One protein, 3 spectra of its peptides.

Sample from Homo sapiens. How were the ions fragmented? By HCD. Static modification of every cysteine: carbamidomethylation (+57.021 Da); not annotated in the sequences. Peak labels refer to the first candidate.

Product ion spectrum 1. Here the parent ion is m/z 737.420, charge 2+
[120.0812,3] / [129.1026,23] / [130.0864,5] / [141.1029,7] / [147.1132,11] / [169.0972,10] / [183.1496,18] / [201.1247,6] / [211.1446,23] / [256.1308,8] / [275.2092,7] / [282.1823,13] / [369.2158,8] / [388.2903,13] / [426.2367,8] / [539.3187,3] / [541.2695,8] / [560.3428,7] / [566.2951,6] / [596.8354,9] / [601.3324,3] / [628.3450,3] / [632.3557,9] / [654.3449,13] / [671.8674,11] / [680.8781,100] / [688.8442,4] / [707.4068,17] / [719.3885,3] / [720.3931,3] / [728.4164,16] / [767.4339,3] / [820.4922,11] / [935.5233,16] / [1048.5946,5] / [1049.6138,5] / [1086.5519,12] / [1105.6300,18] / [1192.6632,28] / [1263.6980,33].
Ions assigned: 120.0812: imm. F, 129.1026: y(1)-H2O+, 130.0864: y(1)-NH3+, 141.1029: PA-CO internal, 147.1132: y(1)+, 169.0972: PA internal, 183.1496: a(2)+, 211.1446: b(2)+, 256.1308: PAS internal, 275.2092: y(2)+, 282.1823: b(3)+, 369.2158: b(4)+, 388.2903: y(3)+, 426.2367: b(5)+, 539.3187: b(6)+, 560.3428: y(5)+, 596.8354: y(11)++, 632.3557: y(12)++, 654.3449: b(7)+, 671.8674: y(13)-H2O++, 680.8781: y(13)++, 707.4068: y(6)+, 728.4164: p-H2O++, 767.4339: b(8)+, 820.4922: y(7)+, 935.5233: y(8)+, 1086.5519: b(11)+, 1105.6300: y(10)+, 1192.6632: y(11)+, 1263.6980: y(12)+
Putative peptide: LPASGLDIFGDLKK 0.99

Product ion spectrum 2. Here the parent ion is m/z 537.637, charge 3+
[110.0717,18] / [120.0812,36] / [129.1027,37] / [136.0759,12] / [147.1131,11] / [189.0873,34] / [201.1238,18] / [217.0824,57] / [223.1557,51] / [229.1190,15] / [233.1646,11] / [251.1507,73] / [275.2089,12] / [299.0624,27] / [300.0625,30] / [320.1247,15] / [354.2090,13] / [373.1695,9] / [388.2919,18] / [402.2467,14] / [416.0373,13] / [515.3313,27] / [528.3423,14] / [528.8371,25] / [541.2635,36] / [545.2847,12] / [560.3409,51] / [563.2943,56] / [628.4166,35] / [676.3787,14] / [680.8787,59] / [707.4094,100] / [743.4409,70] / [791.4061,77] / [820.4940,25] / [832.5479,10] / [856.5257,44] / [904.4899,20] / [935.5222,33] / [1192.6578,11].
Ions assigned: 110.0717: imm. H, 120.0812: imm. F, 129.1027: y(1)-H2O+, 147.1131: y(1)+, 201.1238: LD-CO internal, 223.1557: a(2)+, 229.1190: LD internal, 251.1507: b(2)+, 275.2089: y(2)+, 320.1247: FGD internal, 354.2090: y(6)++, 373.1695: SGLD internal, 388.2919: y(3)+, 541.2635: PASGLD internal, 545.2847: b(6)-H2O+, 560.3409: y(5)+, 563.2943: b(6)+, 676.3787: b(7)+, 680.8787: y(13)++, 707.4094: y(6)+, 791.4061: b(8)+, 820.4940: y(7)+, 904.4899: b(9)+, 935.5222: y(8)+, 1192.6578: y(11)+
Putative peptide: HLPASGLDIFGDLKK 0.99

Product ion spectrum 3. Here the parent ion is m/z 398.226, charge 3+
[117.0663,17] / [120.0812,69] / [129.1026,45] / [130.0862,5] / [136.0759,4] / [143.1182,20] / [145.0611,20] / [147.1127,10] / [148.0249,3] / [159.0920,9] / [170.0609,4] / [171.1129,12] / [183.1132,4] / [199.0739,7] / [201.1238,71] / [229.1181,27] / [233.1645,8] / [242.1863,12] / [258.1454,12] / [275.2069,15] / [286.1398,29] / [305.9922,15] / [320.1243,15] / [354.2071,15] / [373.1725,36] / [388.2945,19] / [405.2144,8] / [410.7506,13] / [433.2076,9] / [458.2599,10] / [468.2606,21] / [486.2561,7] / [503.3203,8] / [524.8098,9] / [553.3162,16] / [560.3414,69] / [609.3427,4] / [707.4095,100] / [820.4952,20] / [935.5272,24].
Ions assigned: 117.0663: a(2)+, 120.0812: imm. F, 129.1026: y(1)-H2O+, 130.0862: y(1)-NH3+, 143.1182: GL-CO internal, 145.0611: b(2)+, 147.1127: y(1)+, 171.1129: GL internal, 201.1238: LD-CO internal, 229.1181: LD internal, 242.1863: LK internal, 258.1454: b(3)+, 275.2069: y(2)+, 286.1398: GLD internal, 320.1243: FGD internal, 354.2071: y(6)++, 373.1725: b(4)+, 388.2945: y(3)+, 410.7506: y(7)++, 433.2076: DIFG internal, 458.2599: a(5)+, 468.2606: y(8)++, 486.2561: b(5)+, 503.3203: y(4)+, 524.8098: y(9)++, 553.3162: y(10)++, 560.3414: y(5)+, 707.4095: y(6)+, 820.4952: y(7)+, 935.5272: y(8)+
Putative peptide: SGLDIFGDLKK 0.99

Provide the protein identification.
Signal peptidase complex catalytic subunit SEC11C (SEC11C, Q9BY50).

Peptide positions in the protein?
HLPASGLDIFGDLKK (10-24), LPASGLDIFGDLKK (11-24), SGLDIFGDLKK (14-24).

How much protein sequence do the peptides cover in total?
Coverage 8% (15/192 residues).